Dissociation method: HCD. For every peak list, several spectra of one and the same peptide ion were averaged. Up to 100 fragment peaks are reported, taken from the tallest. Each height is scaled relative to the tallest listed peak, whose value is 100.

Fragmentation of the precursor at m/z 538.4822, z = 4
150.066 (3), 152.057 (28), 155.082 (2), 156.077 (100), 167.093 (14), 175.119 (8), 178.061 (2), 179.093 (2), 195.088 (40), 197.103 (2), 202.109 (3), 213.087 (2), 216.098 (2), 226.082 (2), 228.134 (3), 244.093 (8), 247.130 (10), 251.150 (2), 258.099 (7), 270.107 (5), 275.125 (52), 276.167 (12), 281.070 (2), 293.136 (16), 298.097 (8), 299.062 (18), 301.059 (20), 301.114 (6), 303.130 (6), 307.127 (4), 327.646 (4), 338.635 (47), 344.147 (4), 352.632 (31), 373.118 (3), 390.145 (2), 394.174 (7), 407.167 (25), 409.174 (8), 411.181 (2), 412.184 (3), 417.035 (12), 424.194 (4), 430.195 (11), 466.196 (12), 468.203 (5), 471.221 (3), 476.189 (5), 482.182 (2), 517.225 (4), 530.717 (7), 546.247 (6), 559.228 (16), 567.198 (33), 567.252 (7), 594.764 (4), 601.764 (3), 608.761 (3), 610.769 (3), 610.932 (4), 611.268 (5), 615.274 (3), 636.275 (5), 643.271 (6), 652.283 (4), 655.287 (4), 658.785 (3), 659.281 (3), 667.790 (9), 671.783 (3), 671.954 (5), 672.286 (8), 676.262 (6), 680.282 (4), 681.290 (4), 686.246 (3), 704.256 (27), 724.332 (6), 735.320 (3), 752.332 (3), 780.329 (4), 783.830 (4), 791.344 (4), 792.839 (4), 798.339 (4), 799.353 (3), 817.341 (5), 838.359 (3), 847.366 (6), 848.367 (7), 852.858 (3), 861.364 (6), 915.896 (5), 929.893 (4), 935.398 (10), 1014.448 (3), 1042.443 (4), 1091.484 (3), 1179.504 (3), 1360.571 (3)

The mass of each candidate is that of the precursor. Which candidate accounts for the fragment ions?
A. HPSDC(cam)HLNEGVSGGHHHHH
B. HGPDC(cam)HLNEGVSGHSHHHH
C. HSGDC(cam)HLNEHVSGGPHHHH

B, that is, HGPDC(cam)HLNEGVSGHSHHHH. How many b and y ions match? 11 for A, 31 for B and 9 for C.

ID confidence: 99%
Matched peaks: 155.08 (internal GP), 156.08 (y1), 167.09 (a2), 195.09 (b2), 213.09 (internal PD), 216.10 (internal NE-28), 226.08 (internal NE-18), 228.13 (internal LN), 244.09 (internal NE), 251.15 (internal HL), 270.11 (internal GPD), 275.13 (y2-18), 293.14 (y2), 298.10 (internal C(cam)H), 301.11 (internal NEG), 327.65 (y5(2+)), 352.63 (b6(2+)), 373.12 (internal PDC(cam)), 407.17 (b4), 409.17 (b7(2+)), 411.18 (internal C(cam)HL), 412.18 (y3-18), 430.20 (y3), 466.20 (b8(2+)), 468.20 (y8(2+)), 530.72 (b9(2+)), 546.25 (y10(2+)), 559.23 (b10(2+)), 567.20 (b5), 567.25 (y4), 601.76 (y11-18(2+)), 608.76 (b11(2+)), 610.77 (y11(2+)), 636.28 (y5-18), 643.27 (b12-18(2+)), 652.28 (b12(2+)), 658.79 (y12-18(2+)), 659.28 (y12-17(2+)), 667.79 (y12(2+)), 671.78 (b13-18(2+)), 671.95 (y18(3+)), 672.29 (y18(3+) isotope), 676.26 (a6), 686.25 (b6-18), 704.26 (b6), 724.33 (y13(2+)), 783.83 (b15-18(2+)), 791.34 (y6), 792.84 (b15(2+)), 817.34 (b7), 848.37 (y7), 852.86 (b16-17(2+)), 861.36 (b16(2+)), 929.89 (b17(2+)), 935.40 (y8), 1091.48 (y10), 1360.57 (b13)